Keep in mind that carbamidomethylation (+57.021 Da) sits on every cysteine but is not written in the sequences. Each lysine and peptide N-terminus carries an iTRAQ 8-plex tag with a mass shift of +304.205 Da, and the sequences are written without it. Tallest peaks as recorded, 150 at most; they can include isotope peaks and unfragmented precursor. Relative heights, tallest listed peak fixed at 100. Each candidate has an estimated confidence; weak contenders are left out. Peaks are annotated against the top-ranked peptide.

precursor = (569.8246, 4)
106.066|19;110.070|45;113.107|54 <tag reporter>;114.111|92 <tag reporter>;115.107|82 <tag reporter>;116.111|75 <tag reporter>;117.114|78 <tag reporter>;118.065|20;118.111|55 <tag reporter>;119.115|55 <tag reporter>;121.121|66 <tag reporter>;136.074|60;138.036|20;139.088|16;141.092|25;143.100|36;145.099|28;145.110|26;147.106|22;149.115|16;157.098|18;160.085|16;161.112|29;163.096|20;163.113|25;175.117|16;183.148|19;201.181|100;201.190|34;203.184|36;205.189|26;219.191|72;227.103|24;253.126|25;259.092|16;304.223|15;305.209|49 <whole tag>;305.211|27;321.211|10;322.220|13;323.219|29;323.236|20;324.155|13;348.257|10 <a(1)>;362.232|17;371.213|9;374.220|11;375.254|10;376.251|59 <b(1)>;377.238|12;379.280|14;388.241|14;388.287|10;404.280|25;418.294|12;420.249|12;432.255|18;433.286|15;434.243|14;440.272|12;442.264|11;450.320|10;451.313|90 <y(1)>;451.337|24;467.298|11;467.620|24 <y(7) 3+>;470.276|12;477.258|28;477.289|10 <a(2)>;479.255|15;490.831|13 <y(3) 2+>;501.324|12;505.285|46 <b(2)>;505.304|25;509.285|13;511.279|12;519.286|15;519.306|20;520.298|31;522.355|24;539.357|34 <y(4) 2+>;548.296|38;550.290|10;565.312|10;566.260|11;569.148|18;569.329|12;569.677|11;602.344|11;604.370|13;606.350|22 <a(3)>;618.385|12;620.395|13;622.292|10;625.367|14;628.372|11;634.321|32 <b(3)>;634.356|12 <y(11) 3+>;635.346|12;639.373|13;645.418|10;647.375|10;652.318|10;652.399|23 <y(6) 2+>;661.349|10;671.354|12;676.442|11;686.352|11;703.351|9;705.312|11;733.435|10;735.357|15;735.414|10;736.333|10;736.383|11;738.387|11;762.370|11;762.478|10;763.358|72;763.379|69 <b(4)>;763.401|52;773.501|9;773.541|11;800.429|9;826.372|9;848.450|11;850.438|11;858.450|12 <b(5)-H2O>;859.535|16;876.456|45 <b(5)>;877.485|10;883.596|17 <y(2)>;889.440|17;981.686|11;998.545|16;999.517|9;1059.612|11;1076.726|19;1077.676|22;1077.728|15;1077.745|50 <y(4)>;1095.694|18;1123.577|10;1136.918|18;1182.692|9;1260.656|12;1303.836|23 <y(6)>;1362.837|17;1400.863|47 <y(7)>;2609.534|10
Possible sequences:
1) AEEELPPEPPKK 0.99
PTMs: only the fixed ones
Monoisotopic mass: 2275.3192 Da
Precursor mass error: -21.9 ppm
Share of listed intensity explained: 36%
Bonds covered: 10 of 11
Source protein: Protein argonaute (Ahy_A07g031552, A0A445C479)
Position in protein: 30-41
Precursor neutral mass: 2275.269 Da

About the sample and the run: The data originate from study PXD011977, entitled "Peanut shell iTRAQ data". Sample from Arachis hypogaea. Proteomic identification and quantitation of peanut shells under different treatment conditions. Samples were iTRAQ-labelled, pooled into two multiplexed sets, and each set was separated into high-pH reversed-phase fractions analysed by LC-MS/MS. Conditions of this sample: run type: fraction series; material: shell; extract: high-pH reversed-phase peptide fraction; itraq channels: mixed treatment conditions. Protease used: trypsin. The mass spectrometer was TripleTOF 5600.